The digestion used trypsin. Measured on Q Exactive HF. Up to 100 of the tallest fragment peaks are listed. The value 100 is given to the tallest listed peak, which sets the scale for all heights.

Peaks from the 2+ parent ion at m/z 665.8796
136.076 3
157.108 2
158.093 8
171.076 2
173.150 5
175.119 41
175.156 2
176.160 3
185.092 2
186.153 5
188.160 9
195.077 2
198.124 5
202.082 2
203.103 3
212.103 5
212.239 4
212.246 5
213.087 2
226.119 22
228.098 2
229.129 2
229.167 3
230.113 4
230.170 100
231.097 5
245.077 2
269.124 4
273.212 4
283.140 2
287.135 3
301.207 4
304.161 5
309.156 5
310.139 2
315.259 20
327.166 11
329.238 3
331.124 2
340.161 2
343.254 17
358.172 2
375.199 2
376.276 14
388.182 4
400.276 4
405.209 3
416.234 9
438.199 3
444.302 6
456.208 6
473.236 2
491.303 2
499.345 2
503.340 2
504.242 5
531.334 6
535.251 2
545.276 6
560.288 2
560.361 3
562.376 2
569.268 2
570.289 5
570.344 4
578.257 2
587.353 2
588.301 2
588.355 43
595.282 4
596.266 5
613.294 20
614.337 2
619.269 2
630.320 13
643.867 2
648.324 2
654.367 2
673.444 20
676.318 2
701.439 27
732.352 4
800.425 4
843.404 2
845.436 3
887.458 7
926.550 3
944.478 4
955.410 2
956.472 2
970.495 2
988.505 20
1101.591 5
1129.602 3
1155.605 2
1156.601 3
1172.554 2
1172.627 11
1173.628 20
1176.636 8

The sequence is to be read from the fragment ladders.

The 2+ precursor ion, m/z 665.8796, has neutral mass 1329.745 Da.

y ions read from the C-terminal end; the starting point is water plus a proton (19.018):
y1 175.119: +156.101 = R
y2 304.161: +129.042 = E
y3 405.209: +101.048 = T
y5 630.320: +225.111 = a mass that would fit P + Q
y7 800.425: +170.105 = a mass that would fit A + V, or G + L/I
y8 887.458: +87.033 = S
y9 988.505: +101.047 = T
From the last y ion to the whole peptide (MH+): 342.25 = L/I with the terminal +229.16

Reading the b ions from the N-terminus, with a proton (1.007) as the start:
b1 343.254: +342.247 = L/I with the terminal +229.16
b2 444.302: +101.048 = T
b3 531.334: +87.032 = S
b4 588.355: +57.021 = G
b5 701.439: +113.084 = L/I
b7 926.550: +225.111 = a mass that would fit P + Q
Final b -> MH+ less water: 386.19 = a stretch that the mass alone does not identify

Result: [TMT6plex]-LTSGL[225.111 Da]TER, incomplete where a mass is shown. L is written for L/I.

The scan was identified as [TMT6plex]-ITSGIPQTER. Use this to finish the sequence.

The gap of 225.111 is PQ, calculated 225.111.
Its calculated mass is 1329.746 Da, and the precursor gives 1329.745.

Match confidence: near certain, 99%
Marked peaks: y1 (175.119), y2 (304.161), y3 (405.209), y5 (630.320), y7 (800.425), y8 (887.458), y9 (988.505), b1 (343.254), b2 (444.302), b3 (531.334), b4 (588.355), b5 (701.439), b7 (926.550), y1-H2O (157.108), y1-NH3 (158.093), y2-NH3 (287.135), y3-NH3 (388.182), y5-NH3 (613.294), y9-H2O (970.495), b4-H2O (570.344), a1 (315.259), a3 (503.340), a4 (560.361), a5 (673.444), internal-PQT-H2O (309.156), internal-PQT (327.166), internal-PQTE (456.208), intact tag (230.170)